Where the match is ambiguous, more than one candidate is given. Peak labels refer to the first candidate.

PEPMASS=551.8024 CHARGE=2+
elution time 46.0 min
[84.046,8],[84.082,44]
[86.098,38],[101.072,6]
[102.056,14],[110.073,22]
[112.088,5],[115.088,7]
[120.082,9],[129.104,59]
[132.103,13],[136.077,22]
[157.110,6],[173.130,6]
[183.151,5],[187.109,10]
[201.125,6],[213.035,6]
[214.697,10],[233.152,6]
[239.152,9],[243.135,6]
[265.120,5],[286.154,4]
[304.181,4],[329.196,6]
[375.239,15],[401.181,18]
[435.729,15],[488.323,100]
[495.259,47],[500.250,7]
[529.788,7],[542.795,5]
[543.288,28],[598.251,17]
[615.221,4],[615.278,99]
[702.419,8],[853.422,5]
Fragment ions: {"132.103": "y(1) +L", "233.152": "y(2) +T", "488.323": "y(4) +VR", "702.419": "y(6) +VD", "286.154": "b(2) +RE", "401.181": "b(3) +D", "500.250": "b(4) +V", "615.278": "b(5) +D", "435.729": "b(7) 2+ +VR", "598.251": "b(5)-NH3", "853.422": "b(7)-NH3", "542.795": "precursor-H2O 2+", "543.288": "precursor-NH3 2+", "84.046": "Imm-E-H2O", "86.098": "Imm-L/I", "102.056": "Imm-E", "112.088": "Imm-R-NH3"}
Proposed sequence: REDVDVRTL
Confidence in the match: 0.99
Share of listed intensity explained: 55%
Species: Homo sapiens
Precursor neutral mass: 1101.590 Da

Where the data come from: Species sampled: Homo sapiens. Recorded for this sample: strain: HAP1; material: cultured cells; extract: HLA class I immunopeptides (W6/32 immunoprecipitation). Enzyme: none (no digestion step). How were the spectra acquired? On Q Exactive HF, using HCD.